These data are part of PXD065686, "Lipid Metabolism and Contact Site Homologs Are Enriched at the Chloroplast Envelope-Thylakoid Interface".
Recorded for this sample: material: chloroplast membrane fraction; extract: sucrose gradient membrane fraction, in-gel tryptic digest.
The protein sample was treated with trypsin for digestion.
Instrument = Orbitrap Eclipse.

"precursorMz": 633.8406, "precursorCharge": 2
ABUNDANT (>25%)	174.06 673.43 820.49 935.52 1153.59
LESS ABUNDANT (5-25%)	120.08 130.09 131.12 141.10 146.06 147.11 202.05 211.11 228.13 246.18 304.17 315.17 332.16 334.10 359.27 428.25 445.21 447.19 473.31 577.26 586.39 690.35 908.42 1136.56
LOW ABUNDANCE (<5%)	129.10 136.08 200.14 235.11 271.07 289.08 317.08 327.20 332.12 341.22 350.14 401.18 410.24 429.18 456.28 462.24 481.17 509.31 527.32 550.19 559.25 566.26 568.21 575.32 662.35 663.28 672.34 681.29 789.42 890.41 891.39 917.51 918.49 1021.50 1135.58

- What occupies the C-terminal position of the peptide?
  Lysine, written K.

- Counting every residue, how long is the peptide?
  The peptide has 10 residues.

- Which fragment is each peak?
  y_1 147.11; y_2 246.18; y_3 359.27; y_4 473.31; y_5 586.39; y_6 673.43; y_7 820.49; y_8 935.52; y_9 1153.59; b_2 332.16; b_3 447.19; b_5 681.29; b_7 908.42; b_8 1021.50; y_1-H2O 129.10; y_1-NH3 130.09; y_4-NH3 456.28; y_8-H2O 917.51; y_8-NH3 918.49; y_9-H2O 1135.58; y_9-NH3 1136.56; b_3-H2O 429.18; b_5-H2O 663.28; b_7-H2O 890.41; b_7-NH3 891.39; a_2 304.17; internal-IN-CO 200.14; internal-IN 228.13; internal-FS 235.11; internal-SIN 315.17; internal-NLV 327.20; internal-DFS-H2O 332.12; internal-W[Dioxidation]D 334.10; internal-INL 341.22; internal-DFS 350.14; internal-SINL 428.25; internal-FSIN 462.24; internal-W[Dioxidation]DF 481.17; internal-W[Dioxidation]DFS 568.21; imm(F) 120.08

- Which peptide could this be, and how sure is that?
  LW[Dioxidation]DFSINLVK, 90%

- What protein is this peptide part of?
  Short-chain dehydrogenase TIC 32, chloroplastic (TIC32, Q6RVV4, Pisum sativum), residues 305 to 314; number of other genes with the same peptide: 1.

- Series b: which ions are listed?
  b2, b3, b5, b7 and b8.

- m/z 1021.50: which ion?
  The ion b_8 accounts for m/z 1021.50: the first 8 residues (LWDFSINL), charge 1+.

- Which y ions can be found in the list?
  y1, y2, y3, y4, y5, y6, y7, y8 and y9.